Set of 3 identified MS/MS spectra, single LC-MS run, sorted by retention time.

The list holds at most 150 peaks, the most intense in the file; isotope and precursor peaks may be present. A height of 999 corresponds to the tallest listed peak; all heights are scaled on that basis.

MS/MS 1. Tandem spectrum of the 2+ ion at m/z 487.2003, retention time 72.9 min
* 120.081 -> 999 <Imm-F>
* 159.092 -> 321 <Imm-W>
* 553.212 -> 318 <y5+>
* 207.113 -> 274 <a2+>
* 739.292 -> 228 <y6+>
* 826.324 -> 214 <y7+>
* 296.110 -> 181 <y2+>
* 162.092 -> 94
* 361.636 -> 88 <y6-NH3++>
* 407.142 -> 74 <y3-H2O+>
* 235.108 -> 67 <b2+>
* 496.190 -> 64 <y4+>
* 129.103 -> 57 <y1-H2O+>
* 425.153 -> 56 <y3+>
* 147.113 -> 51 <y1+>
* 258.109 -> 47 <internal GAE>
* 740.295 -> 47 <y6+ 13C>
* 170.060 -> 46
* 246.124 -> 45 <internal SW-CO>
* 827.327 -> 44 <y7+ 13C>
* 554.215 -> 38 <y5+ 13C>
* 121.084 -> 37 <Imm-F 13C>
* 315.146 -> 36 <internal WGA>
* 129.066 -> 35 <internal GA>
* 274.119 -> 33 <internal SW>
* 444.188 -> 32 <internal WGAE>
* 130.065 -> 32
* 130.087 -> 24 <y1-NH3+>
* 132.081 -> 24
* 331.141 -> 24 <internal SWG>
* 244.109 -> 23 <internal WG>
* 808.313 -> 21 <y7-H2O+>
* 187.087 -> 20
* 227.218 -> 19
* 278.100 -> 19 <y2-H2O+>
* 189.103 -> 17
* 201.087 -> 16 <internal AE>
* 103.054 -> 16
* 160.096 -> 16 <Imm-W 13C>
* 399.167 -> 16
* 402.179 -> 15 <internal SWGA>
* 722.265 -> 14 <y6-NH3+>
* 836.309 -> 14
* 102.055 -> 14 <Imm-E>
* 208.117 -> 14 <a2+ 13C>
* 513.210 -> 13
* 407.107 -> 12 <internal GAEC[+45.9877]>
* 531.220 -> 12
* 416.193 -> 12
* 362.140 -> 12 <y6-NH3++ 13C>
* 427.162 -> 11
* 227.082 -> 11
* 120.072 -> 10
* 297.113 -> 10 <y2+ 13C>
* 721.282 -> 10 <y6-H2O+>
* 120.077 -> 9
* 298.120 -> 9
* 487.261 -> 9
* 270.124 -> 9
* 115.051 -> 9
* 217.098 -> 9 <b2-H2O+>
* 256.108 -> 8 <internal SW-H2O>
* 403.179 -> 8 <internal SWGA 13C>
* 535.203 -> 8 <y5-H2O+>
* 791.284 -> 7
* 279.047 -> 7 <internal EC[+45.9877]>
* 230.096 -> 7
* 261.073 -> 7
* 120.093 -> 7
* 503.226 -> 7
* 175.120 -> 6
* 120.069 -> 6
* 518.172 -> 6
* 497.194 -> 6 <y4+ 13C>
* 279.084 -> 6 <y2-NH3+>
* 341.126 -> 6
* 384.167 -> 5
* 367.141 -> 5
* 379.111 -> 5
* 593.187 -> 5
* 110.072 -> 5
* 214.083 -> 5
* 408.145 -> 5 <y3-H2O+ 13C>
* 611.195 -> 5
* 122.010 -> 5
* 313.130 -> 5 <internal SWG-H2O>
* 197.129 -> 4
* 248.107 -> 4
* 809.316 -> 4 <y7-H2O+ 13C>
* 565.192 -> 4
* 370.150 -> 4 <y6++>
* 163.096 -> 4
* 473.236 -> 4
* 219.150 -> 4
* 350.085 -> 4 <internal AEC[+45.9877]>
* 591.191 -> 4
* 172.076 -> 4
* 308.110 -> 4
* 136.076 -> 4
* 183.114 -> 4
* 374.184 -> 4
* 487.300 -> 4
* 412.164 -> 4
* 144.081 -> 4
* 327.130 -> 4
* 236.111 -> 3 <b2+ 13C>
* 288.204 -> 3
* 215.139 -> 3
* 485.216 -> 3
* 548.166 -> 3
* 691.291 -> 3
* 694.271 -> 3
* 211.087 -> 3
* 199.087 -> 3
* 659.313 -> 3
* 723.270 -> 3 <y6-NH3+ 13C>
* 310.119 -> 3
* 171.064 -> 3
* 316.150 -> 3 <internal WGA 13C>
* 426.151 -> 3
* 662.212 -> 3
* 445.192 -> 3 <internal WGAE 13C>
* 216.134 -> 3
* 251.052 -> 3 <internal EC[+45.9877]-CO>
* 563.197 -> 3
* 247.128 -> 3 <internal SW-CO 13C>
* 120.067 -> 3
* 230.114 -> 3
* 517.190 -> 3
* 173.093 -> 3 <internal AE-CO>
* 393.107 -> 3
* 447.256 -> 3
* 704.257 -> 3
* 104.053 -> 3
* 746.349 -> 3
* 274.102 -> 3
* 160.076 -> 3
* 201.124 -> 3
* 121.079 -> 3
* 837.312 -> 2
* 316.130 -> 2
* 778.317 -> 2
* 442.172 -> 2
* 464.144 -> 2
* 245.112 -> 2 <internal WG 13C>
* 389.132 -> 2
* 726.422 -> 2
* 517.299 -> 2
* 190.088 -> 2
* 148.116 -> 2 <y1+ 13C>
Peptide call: FSWGAEC[+45.9877]K
How sure: 90%
Alternatives: -

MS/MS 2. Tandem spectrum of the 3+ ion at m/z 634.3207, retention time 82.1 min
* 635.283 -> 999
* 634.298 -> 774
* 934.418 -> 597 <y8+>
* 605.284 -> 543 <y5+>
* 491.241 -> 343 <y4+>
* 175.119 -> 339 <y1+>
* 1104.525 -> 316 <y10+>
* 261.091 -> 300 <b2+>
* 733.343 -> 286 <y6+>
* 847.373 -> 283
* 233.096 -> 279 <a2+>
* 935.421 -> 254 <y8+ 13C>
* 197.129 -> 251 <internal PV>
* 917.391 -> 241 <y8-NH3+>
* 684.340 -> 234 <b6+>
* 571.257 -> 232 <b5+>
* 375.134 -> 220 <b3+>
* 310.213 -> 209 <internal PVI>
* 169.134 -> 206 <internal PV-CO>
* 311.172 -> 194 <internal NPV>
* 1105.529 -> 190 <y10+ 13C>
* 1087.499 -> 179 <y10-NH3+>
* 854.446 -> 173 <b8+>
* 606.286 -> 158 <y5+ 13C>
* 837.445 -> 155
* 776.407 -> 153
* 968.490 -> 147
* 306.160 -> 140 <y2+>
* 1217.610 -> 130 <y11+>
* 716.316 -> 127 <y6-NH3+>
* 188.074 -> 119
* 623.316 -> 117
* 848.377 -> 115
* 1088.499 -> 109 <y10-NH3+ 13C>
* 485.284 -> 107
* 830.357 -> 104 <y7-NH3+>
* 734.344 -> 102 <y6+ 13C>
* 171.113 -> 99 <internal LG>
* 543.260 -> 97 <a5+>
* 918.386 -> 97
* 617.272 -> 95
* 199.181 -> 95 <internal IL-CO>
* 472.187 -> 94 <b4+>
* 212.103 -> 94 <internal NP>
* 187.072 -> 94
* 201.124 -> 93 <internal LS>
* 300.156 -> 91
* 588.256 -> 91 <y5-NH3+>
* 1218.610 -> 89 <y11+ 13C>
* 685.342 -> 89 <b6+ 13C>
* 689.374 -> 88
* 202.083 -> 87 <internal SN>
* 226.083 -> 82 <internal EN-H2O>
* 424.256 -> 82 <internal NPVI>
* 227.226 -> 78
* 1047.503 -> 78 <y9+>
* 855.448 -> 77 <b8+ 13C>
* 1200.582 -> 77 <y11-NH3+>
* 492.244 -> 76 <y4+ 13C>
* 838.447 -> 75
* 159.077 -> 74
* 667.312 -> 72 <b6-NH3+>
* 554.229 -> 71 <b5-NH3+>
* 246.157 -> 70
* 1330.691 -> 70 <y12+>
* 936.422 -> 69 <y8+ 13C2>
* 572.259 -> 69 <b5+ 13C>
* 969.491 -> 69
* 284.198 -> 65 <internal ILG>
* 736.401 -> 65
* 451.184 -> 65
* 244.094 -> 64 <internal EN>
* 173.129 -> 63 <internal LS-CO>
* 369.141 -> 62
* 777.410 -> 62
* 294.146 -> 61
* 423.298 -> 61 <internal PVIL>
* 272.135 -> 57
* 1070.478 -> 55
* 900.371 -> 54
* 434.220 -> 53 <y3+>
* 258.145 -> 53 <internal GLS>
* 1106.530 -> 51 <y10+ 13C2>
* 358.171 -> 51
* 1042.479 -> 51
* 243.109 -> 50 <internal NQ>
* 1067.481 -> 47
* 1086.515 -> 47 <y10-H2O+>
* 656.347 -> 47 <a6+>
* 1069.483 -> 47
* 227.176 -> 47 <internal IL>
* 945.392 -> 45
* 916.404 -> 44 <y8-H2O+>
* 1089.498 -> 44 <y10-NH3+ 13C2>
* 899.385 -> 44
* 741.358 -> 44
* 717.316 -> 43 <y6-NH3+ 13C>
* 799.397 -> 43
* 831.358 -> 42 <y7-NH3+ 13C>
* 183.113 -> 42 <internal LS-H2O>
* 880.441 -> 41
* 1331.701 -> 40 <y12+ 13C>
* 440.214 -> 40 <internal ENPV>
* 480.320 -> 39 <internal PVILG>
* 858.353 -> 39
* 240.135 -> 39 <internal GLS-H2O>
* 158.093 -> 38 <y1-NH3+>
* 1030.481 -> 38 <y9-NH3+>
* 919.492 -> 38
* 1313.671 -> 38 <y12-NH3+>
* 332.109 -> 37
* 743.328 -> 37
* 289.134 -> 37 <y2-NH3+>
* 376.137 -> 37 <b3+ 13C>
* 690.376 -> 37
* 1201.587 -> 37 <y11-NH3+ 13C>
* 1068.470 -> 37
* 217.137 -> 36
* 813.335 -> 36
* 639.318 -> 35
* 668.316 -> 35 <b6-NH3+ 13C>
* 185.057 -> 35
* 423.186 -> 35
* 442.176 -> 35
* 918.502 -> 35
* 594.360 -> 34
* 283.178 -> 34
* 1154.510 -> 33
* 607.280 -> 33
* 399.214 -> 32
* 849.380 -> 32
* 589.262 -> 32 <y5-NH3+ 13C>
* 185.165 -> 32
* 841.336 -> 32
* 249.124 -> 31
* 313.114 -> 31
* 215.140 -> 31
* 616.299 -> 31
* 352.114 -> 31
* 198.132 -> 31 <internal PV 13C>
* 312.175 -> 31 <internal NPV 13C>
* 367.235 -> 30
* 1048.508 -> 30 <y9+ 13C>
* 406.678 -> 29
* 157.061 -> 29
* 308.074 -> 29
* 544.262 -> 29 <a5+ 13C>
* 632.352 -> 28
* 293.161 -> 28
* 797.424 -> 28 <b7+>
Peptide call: MENPVILGLSNQNGQMR
How sure: 99%
Alternatives: -
Calculated mass: 1899.9295 Da
Share of listed intensity explained: 63%

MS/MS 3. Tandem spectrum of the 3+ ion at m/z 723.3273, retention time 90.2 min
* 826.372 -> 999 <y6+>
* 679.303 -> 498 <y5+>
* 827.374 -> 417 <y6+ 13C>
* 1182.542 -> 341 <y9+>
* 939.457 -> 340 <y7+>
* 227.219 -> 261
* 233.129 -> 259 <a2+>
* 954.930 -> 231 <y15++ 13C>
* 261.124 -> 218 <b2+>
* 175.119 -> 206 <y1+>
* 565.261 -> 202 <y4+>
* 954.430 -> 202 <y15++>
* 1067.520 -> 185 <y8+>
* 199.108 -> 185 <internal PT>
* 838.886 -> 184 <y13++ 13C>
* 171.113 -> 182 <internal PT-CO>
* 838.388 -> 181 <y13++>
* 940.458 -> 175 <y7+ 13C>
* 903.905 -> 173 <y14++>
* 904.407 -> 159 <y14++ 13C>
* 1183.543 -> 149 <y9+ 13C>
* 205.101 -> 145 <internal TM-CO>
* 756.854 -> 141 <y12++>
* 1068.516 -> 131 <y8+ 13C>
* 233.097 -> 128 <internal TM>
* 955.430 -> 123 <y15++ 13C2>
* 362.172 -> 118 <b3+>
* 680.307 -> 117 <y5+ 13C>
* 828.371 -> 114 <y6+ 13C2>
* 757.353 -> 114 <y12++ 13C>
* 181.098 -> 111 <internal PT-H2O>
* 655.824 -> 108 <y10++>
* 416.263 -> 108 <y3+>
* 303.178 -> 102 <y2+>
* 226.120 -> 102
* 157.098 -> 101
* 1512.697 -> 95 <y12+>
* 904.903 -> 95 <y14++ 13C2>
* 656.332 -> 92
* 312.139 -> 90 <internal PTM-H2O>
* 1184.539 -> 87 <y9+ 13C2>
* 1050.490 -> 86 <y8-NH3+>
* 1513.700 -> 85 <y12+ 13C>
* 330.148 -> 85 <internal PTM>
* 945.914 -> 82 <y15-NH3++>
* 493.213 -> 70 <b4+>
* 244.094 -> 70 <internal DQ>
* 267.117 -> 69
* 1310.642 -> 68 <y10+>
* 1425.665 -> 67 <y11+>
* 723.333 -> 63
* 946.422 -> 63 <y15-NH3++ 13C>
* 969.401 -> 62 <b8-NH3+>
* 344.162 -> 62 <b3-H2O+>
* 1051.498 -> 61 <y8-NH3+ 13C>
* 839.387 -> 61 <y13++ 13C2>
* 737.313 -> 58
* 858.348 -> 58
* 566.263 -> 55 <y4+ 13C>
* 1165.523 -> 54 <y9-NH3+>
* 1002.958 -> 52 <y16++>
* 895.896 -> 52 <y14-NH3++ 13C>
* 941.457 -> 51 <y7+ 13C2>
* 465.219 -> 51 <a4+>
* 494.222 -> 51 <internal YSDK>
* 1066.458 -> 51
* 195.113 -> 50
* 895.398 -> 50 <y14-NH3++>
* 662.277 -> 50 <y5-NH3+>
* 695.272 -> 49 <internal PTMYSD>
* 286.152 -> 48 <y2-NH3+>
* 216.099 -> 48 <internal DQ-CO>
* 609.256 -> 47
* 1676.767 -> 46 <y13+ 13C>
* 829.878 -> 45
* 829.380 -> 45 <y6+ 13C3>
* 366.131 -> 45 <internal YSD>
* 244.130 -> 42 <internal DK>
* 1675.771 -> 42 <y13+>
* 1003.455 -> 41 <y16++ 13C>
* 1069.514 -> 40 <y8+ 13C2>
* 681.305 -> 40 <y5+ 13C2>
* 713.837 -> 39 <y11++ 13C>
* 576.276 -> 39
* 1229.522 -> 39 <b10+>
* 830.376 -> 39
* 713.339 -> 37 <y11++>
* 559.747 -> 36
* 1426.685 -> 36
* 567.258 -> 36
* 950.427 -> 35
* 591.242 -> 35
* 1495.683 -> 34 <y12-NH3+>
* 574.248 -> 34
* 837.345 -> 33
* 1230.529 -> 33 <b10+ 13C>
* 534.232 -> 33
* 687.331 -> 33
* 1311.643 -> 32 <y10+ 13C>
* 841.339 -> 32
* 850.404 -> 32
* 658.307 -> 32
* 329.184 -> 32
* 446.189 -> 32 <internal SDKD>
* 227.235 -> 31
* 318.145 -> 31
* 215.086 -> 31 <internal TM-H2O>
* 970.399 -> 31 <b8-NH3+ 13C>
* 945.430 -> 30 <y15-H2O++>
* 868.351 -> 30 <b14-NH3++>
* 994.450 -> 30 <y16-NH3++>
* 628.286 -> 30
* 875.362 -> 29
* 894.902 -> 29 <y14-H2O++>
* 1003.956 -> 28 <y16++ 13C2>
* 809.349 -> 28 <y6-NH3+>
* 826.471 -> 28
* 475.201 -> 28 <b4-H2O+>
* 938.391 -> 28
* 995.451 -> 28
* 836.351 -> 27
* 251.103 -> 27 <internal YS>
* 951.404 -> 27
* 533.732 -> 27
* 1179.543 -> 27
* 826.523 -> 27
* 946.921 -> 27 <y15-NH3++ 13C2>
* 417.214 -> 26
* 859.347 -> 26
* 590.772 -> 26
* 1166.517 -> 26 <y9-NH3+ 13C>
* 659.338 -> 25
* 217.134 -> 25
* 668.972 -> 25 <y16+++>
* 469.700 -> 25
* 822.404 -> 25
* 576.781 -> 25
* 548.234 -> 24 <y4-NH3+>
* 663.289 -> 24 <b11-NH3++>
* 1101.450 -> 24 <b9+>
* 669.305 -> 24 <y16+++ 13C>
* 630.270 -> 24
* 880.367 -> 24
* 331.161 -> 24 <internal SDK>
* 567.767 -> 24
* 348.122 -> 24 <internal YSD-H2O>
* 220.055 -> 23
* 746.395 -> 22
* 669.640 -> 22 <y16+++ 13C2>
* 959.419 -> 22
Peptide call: YPTMYSDKDQIFNC[+45.9877]IQR
How sure: 90%
Alternatives: -

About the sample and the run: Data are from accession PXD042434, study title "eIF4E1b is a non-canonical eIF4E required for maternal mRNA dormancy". The biological source of the sample is Danio rerio. The study asks how the germline-specific cap-binding protein eIF4E1b stores and represses maternal mRNAs in zebrafish. Interaction partners were identified by anti-GFP immunoprecipitation with mass spectrometry from oocytes and embryos expressing GFP-tagged eIF4E1b or eIF4E1c, with wild-type lysates as bead controls. TMT proteomics of embryo stages and proteomics of mutant gonads were also performed. The proteins were cleaved with trypsin. Fragmented by HCD.